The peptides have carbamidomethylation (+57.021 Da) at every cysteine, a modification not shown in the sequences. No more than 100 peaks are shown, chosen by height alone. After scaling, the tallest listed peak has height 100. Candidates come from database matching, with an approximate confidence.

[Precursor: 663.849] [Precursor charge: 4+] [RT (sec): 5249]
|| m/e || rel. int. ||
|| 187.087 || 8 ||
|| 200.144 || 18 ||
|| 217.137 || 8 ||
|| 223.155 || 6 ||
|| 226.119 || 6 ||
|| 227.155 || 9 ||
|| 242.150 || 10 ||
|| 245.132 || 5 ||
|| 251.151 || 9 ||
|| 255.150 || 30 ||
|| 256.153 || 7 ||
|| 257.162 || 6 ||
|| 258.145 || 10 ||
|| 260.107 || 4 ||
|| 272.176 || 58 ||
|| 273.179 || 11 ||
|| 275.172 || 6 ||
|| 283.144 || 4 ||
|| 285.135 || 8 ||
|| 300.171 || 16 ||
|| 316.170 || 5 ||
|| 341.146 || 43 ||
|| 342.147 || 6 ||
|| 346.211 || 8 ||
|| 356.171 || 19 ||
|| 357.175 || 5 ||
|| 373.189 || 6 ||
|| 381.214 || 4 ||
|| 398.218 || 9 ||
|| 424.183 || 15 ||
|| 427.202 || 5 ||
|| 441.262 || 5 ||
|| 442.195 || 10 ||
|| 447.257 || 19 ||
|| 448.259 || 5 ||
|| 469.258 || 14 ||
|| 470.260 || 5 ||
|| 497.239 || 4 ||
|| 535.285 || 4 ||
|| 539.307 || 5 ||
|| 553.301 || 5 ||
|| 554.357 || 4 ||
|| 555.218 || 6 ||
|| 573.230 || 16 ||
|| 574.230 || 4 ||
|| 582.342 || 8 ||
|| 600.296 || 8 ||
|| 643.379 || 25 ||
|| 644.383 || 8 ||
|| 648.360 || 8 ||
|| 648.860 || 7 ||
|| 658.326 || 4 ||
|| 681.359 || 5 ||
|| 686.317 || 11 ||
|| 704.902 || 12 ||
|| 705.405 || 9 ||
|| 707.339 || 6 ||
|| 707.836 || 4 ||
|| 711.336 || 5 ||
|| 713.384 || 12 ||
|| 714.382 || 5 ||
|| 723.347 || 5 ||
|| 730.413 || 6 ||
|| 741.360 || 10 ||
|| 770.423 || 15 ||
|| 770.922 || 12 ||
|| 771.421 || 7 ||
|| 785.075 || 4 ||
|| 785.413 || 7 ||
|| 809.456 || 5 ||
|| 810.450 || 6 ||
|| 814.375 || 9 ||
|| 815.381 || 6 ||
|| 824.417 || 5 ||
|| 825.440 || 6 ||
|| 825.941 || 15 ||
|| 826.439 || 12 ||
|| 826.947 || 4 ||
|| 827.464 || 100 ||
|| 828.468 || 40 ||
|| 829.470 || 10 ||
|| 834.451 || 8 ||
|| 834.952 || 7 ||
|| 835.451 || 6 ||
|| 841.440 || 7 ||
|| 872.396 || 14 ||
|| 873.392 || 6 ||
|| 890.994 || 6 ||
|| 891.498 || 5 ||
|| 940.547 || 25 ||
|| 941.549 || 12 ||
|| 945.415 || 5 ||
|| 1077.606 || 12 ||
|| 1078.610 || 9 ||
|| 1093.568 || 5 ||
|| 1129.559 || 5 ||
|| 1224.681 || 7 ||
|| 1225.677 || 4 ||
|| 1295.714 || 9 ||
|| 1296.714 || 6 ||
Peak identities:
275.172  y(2) +QK
346.211  y(3) +A
447.257  y(4) +T
643.379  y(6) +PV
730.413  y(7) +S
827.464  y(8) +P
940.547  y(9) +L
1077.606  y(10) +H
539.307  y(10)++
1224.681  y(11) +F
1295.714  y(12) +A
648.360  y(12)++
704.902  y(13)++ +I
770.423  y(14)++ +M
834.451  y(15)++ +Q
890.994  y(16)++ +L
785.075  y(22)+++
300.171  b(2) +WL
741.360  b(7)
872.396  b(8) +M
257.162  y(2)-H2O
258.145  y(2)-NH3
713.384  y(7)-NH3
809.456  y(8)-H2O
825.440  y(15)-H2O++
825.941  y(15)-NH3++
723.347  b(7)-H2O
272.176  a(2)
217.137  internal-ML-CO
223.155  internal-HL-CO
226.119  internal-PAG
242.150  internal-LQ
245.132  internal-ML
251.151  internal-HL
260.107  internal-QM
285.135  internal-FH
316.170  internal-MIA
341.146  internal-PAGD
356.171  internal-AFH
373.189  internal-MLQ
381.214  internal-PSPV
398.218  internal-FHL
442.195  internal-PAGDT
469.258  internal-IAFH
553.301  internal-PSPVTA
273.179  a(2) 13C
342.147  internal-PAGD 13C
357.175  internal-AFH 13C
448.259  y(4) 13C
470.260  internal-IAFH 13C
644.383  y(6) 13C
648.860  y(12)++ 13C
705.405  y(13)++ 13C
714.382  y(7)-NH3 13C
770.922  y(14)++ 13C
771.421  y(14)++ 13C2
785.413  y(22)+++ 13C
826.439  y(15)-NH3++ 13C
826.947  y(15)-NH3++ 13C2
828.468  y(8) 13C
829.470  y(8) 13C2
834.952  y(15)++ 13C
835.451  y(15)++ 13C2
873.392  b(8) 13C
891.498  y(16)++ 13C
941.549  y(9) 13C
1078.610  y(10) 13C
1225.677  y(11) 13C
1296.714  y(12) 13C
What it could be:
1) WLPAGDTMLQMIAFHLPSPVTAQK: 99%
Modified residues: none
Molecular formula: C122H190N30O32S2
Calculated mass: 2651.3604 Da
Intensity explained: 77%
Observed mass: 2651.367 Da

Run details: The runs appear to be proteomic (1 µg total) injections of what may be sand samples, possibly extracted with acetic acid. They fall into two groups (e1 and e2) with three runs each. Protease: trypsin. Peptides were fragmented with HCD.